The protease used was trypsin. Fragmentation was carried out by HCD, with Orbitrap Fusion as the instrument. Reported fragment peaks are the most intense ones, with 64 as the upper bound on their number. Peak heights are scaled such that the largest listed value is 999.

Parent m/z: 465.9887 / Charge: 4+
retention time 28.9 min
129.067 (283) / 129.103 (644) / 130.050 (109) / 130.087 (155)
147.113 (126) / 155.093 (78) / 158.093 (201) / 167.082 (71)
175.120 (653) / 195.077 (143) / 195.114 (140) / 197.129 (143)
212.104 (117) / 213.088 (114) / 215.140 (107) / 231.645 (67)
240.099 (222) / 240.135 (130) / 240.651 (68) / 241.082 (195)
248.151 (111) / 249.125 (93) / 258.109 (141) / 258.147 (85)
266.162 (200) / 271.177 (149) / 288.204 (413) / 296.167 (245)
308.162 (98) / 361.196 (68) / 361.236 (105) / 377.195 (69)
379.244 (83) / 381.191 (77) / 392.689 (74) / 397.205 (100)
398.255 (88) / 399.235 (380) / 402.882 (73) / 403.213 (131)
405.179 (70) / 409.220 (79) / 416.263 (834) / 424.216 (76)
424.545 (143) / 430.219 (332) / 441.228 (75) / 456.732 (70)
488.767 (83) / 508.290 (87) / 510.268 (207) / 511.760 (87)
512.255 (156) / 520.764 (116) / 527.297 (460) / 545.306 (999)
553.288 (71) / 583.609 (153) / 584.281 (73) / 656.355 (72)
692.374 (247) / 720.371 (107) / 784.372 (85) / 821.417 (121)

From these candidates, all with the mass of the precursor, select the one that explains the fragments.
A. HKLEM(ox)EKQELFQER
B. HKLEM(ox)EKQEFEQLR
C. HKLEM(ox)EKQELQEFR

Answer: B

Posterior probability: 99%
Ions assigned:
158.093 y1-NH3
175.120 y1
240.099 internal QE-H2O
240.135 internal EK-H2O
248.151 b2-H2O
258.109 internal QE
258.147 internal EK
266.162 b2
271.177 y2-NH3
288.204 y2
361.236 b3-H2O
379.244 b3
392.689 b6++
398.255 y3-H2O
399.235 y3-NH3
405.179 internal M(ox)EK
416.263 y3
456.732 b7++
508.290 b4
511.760 b8-H2O++
512.255 b8-NH3++
520.764 b8++
527.297 y4-H2O
545.306 y4
692.374 y5
720.371 b6-CH4SO
784.372 b6
821.417 y6